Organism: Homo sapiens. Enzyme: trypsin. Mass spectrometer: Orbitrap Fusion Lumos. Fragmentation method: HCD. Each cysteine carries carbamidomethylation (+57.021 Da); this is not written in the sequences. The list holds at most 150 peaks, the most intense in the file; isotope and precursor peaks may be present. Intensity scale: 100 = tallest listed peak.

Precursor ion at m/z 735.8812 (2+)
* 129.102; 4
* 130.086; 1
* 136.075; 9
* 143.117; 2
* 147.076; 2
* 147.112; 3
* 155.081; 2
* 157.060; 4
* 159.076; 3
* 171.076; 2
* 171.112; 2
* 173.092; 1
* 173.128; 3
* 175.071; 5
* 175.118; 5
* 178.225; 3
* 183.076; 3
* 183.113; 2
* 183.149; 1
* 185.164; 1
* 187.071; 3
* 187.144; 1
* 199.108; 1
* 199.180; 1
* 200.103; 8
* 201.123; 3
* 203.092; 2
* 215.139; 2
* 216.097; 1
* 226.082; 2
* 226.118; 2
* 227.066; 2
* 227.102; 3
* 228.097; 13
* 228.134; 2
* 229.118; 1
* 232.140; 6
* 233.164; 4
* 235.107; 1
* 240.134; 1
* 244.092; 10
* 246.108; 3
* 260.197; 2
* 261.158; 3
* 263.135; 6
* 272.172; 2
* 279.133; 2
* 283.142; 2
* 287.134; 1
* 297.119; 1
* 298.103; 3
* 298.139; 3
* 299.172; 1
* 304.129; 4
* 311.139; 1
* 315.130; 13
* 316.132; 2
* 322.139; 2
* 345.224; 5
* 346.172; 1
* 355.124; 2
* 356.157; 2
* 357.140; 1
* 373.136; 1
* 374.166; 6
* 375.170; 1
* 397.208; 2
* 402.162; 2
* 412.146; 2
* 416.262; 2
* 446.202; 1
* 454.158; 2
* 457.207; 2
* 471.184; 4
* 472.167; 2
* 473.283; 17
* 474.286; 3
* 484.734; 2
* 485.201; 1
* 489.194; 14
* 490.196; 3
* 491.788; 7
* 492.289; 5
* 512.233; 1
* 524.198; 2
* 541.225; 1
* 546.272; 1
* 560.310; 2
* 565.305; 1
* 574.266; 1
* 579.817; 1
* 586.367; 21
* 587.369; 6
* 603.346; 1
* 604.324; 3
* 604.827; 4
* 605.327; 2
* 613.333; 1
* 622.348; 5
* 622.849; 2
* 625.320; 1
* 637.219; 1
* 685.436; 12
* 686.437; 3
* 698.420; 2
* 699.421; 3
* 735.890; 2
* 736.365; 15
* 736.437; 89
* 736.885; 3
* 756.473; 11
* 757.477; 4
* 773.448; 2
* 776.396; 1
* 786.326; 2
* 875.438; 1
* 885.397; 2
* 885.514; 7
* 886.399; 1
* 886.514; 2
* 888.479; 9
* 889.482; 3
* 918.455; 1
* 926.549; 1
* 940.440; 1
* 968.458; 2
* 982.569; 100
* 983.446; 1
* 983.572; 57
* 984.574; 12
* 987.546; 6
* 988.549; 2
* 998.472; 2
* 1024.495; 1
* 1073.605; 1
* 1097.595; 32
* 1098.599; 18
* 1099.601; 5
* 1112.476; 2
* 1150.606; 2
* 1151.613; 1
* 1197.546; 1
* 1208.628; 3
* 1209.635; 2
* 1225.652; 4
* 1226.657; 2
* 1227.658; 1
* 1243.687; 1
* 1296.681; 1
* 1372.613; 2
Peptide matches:
#1 SSAQDPQ(+0.98)AVLGALGR	0.99
Modified residues: deamidation on Q7
Formula: C61H103N19O23
Calculated mass: 1469.7474 Da
Share of listed intensity explained: 63%
Cleavages seen: 13 of 14
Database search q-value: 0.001
Protein match: Valine--tRNA ligase (VARS1, P26640)
Protein's organism: Homo sapiens
Labelled peaks: 982.57 y10+, 983.57 y10+ M+1, 1097.60 y11+, 586.37 y6+, 1098.60 y11+ M+1, 473.28 y5+, 489.19 b5+, 228.10 b3-H2O+, 315.13 internal-AQD, 984.57 y10+ M+2, 685.44 y7+, 756.47 y8+, 244.09 internal-QD, 200.10 internal-AQ, 491.79 y10++, 885.51 y9+, 232.14 y2+, 374.17 b4+, 587.37 y6+ M+1, 175.12 y1+, 175.07 b2+, 345.22 y3+, 492.29 y10++ M+1, 1099.60 y11+ M+2, 757.48 y8+ M+1, 157.06 b2-H2O+, 471.18 b5-H2O+, 1225.65 y12+, 604.83 y12-H2O++ M+1, 298.14 internal-PQ(+0.98)A, 686.44 y7+ M+1, 1208.63 y12-NH3+, 246.11 b3+, 490.20 b5+ M+1, 159.08 internal-SA, 474.29 y5+ M+1, 604.32 y12-H2O++, 227.10 internal-PQ(+0.98), 397.21 internal-PQ(+0.98)AV, 416.26 y4+, 356.16 b4-H2O+, 885.40 b9+, 1226.66 y12+ M+1, 402.16 internal-SAQD, 886.51 y9+ M+1, 786.33 b8+, 147.08 a2+, 316.13 internal-AQD M+1, 143.12 internal-AV-CO, 998.47 b10+, 472.17 b5-NH3+, 171.11 internal-AV, 605.33 y12-H2O++ M+2, 1209.64 y12-NH3+ M+1, 375.17 b4+ M+1, 287.13 internal-SAQ, 346.17 a4+, 1296.68 y13+, 299.17 internal-GALG, 886.40 b9+ M+1, 357.14 b4-NH3+, 613.33 y12++, 199.11 internal-PQ(+0.98)-CO, 216.10 internal-QD-CO, 1227.66 y12+ M+2